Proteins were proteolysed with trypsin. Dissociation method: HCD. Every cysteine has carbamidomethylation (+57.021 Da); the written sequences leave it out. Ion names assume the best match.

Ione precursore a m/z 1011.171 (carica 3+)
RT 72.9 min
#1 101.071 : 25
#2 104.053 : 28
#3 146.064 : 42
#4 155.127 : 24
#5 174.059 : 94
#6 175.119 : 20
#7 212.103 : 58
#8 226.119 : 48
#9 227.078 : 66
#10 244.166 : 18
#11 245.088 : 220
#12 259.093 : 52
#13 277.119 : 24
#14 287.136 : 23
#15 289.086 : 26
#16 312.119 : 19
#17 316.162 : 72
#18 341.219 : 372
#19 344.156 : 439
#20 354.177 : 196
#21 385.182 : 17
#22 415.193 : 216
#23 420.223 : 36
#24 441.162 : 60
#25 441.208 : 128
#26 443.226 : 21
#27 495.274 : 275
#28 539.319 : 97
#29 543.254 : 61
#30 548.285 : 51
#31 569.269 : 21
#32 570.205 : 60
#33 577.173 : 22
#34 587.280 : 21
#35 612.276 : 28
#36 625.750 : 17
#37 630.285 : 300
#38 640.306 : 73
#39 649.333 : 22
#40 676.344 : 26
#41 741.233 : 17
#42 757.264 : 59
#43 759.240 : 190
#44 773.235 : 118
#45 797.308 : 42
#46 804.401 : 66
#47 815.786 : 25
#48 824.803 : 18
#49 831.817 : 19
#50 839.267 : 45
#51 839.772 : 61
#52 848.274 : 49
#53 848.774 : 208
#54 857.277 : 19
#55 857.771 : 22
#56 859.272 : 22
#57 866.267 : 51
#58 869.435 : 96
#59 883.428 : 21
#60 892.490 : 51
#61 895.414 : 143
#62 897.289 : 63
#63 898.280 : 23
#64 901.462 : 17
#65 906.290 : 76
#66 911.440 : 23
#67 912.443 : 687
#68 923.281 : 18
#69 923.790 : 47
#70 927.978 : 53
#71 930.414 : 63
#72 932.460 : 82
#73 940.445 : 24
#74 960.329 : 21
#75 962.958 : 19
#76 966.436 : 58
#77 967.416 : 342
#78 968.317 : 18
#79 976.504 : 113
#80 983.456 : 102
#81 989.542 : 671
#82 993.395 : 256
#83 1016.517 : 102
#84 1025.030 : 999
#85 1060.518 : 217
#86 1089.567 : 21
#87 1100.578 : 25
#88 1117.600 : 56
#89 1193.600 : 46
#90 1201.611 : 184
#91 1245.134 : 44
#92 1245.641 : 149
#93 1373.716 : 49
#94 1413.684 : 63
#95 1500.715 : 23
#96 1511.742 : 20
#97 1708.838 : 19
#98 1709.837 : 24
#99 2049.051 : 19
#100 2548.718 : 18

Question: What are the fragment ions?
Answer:
m/z 244.166: y2
m/z 341.219: y3
m/z 539.319: y5
m/z 892.490: y8
m/z 989.542: y9
m/z 495.274: y9++
m/z 1117.600: y10
m/z 1373.716: y12
m/z 927.978: y16++
m/z 976.504: y17++
m/z 2049.051: y18
m/z 1025.030: y18++
m/z 1201.611: y21++
m/z 1245.134: y22++
m/z 245.088: b3
m/z 344.156: b4
m/z 415.193: b5
m/z 543.254: b6
m/z 630.285: b7
m/z 983.456: b10
m/z 1100.578: y10-NH3
m/z 1016.517: y18-NH3++
m/z 227.078: b3-H2O
m/z 612.276: b7-H2O
m/z 966.436: b10-NH3
m/z 316.162: a4
m/z 226.119: PQ internal
m/z 287.136: AQS internal
m/z 354.177: PQQ internal
m/z 385.182: QQQ internal
m/z 420.223: QPPP internal
m/z 441.208: QSPQ internal
m/z 548.285: PQQPP internal
m/z 649.333: PPQQPT internal
m/z 676.344: PPPQQQ internal
m/z 101.071: imm(Q)

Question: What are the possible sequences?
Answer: [+43.0058]-GSGVAQSPQQPPPQQQQQQPPQQPTPPK
Confidence: very high
Alternative assignments: n/a

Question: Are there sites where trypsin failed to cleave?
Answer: It has none.

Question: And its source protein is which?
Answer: Phosphofurin acidic cluster sorting protein 1 (PACS1, Q6VY07), residues 22 to 49.